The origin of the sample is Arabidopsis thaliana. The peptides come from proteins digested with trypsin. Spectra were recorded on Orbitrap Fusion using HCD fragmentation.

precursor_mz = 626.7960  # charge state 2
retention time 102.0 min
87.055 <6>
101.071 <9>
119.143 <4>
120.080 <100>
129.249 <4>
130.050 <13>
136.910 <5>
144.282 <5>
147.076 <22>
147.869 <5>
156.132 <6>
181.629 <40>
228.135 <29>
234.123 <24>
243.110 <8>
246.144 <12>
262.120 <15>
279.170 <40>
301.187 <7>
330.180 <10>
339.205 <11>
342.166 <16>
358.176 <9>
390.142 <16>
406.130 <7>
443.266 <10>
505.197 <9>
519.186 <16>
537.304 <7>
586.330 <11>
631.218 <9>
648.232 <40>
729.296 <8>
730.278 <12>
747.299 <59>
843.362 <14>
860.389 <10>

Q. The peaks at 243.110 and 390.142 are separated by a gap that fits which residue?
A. The spacing of 147.032 matches methionine (M) with oxidation, whose residue mass is 147.035.

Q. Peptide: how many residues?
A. The peptide is 10 residues long.

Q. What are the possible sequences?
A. NQM[Oxidation]EEVINFL (prob. 99%)

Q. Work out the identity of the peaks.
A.
120.080	imm(F)
747.299	b6
279.170	y2
648.232	b5
228.135	int(IN)
234.123	int(NF-CO)
519.186	b4
390.142	b3
262.120	int(NF)
843.362	b7-NH3
730.278	b6-NH3
860.389	b7
505.197	int(M[Oxidation]EEV)
101.071	imm(Q)
729.296	b6-H2O
243.110	b2
406.130	int(M[Oxidation]EE)
87.055	a1

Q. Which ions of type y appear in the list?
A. y2.

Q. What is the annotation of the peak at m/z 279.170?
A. At m/z 279.170 the ion is y2, which denotes the last 2 residues (FL), charge 1+.